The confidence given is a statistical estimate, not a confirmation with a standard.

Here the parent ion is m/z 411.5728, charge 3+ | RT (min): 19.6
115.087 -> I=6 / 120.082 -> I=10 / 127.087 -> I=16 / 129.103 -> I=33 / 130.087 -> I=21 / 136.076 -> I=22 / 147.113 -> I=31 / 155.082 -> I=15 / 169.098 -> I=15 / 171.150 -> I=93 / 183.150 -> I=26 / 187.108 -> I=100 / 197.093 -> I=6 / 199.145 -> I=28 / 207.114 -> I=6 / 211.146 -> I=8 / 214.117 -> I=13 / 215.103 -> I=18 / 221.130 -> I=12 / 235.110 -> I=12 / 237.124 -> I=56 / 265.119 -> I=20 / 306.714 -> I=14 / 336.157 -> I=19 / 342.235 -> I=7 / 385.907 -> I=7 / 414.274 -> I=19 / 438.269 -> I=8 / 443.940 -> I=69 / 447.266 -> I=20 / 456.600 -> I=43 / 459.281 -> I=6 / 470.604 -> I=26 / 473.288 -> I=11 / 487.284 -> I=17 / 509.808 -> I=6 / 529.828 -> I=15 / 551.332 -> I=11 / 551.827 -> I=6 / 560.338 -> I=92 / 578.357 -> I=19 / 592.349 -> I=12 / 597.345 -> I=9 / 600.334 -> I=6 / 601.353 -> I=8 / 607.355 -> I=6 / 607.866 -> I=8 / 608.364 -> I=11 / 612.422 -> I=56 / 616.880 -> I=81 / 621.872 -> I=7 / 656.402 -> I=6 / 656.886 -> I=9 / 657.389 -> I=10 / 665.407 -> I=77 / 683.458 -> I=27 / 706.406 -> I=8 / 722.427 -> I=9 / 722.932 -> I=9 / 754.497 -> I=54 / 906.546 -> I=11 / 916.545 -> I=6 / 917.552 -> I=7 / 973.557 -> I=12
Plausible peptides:
#1 DVTYAAPLRVK	0.99
Mods: none
Elemental formula: C56H93N15O16
Calculated monoisotopic mass: 1231.6925 Da
Share of listed intensity explained: 30%
Order taken from the database: D1-V2, P7-V10
Ions assigned: 147.113 -> y(1), 612.422 -> y(5), 306.714 -> y(5)++, 683.458 -> y(6), 342.235 -> y(6)++, 754.497 -> y(7), 917.552 -> y(8), 459.281 -> y(8)++, 509.808 -> y(9)++, 215.103 -> b(2), 129.103 -> y(1)-H2O, 130.087 -> y(1)-NH3, 197.093 -> b(2)-H2O, 187.108 -> a(2), 336.157 -> TYA internal, 136.076 -> immonium Y

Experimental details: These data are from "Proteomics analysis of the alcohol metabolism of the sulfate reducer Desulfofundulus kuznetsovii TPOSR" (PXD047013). The biological material was derived from Desulfofundulus sp. TPOSR. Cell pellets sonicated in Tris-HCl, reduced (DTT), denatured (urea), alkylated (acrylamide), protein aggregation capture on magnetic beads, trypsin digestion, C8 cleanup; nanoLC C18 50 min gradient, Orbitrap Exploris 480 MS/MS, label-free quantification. The sample: strain: TPOSR (DSM 110707); genome: GCF_011393055.1; material: cells; treatment: lactate (20 mM) as electron donor; time: mid-exponential phase. The protein sample was treated with trypsin for digestion. Measured on Orbitrap Exploris 480 (HCD).